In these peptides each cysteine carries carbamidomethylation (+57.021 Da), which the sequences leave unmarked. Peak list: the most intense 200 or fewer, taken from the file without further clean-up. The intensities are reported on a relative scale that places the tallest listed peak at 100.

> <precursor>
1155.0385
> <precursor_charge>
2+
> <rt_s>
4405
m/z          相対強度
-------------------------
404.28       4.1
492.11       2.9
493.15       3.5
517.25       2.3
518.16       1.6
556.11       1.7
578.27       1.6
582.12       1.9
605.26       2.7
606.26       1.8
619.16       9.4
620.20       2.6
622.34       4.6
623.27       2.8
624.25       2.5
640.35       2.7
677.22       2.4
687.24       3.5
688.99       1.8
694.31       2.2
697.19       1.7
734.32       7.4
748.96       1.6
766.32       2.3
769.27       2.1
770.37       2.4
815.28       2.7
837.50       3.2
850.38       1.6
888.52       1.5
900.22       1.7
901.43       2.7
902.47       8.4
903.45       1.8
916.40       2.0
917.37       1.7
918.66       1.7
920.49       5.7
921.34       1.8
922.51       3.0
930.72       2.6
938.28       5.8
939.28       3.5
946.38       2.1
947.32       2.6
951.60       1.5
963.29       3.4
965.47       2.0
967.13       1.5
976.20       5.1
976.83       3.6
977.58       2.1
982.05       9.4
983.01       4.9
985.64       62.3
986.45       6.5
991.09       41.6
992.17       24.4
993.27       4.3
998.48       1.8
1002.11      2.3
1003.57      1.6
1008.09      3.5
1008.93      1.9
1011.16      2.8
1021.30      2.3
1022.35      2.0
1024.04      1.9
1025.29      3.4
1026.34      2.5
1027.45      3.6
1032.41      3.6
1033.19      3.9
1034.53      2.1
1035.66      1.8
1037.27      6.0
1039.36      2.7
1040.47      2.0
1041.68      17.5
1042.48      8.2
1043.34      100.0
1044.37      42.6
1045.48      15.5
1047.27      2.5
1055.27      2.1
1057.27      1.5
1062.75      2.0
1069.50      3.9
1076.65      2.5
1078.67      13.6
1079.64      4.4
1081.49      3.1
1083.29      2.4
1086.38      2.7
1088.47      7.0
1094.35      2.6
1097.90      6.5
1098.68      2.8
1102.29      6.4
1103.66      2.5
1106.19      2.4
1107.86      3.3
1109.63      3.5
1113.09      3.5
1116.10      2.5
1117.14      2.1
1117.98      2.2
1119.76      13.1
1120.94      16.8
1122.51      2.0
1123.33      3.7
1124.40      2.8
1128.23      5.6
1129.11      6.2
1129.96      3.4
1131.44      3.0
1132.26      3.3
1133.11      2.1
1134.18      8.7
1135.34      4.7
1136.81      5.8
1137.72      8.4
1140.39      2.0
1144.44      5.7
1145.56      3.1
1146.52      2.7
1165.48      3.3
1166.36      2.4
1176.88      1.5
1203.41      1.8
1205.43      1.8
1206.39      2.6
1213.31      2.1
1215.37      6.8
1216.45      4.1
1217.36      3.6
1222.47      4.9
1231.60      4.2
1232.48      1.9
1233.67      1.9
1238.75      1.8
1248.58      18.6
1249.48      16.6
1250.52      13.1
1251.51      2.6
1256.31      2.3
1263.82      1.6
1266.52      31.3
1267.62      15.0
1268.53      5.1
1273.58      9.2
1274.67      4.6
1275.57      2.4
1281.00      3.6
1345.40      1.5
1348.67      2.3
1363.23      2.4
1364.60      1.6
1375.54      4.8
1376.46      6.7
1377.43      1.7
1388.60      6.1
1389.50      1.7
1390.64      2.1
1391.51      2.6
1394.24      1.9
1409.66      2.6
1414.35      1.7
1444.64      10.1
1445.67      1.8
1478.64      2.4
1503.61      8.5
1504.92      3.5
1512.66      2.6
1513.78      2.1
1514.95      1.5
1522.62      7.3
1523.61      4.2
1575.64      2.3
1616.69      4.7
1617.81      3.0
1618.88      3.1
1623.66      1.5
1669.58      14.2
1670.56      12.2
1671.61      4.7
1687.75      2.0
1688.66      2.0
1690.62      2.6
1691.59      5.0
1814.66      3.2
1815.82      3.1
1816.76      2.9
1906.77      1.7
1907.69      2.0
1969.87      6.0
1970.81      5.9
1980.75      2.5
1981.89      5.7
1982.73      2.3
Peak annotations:
y5: 619.16
y6 +D: 734.32
y8 +PD: 946.38
y9 +P: 1043.34
y10 +T: 1144.44
y11 +A: 1215.37
y12 +C: 1375.54
y13 +F: 1522.62
y14 +F: 1669.58
y17 +PTI: 1980.75
y17^2: 991.09
y18^2 +T: 1041.68
b6: 640.35
b9 +FFC: 1094.35
b10 +A: 1165.48
b11 +T: 1266.52
b14 +PPD: 1575.64
b15 +D: 1690.62
y17-H2O^2: 982.05
b6-H2O: 622.34
b7-H2O: 769.27
b7-NH3: 770.37
b11-H2O: 1248.58
y5 M+1: 620.20
y9 M+1: 1044.37
y10 M+1: 1145.56
b10 M+1: 1166.36
y11 M+1: 1216.45
b11 M+1: 1267.62
y13 M+1: 1523.61
y14 M+1: 1670.56
Suggested sequence: NLTPTIFFCATPPDDGNLCR
Probability correct: 0.99
Mods: only the fixed ones; Formula: C100H153N27O32S2; Error: +0.4 ppm; Share of listed intensity explained: 36%; Specificity: one end was not made by the enzyme

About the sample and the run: The enzyme used for digestion was trypsin. Peptide fragmentation: CID. The fragment scans are low resolution (about ±0.5 m/z).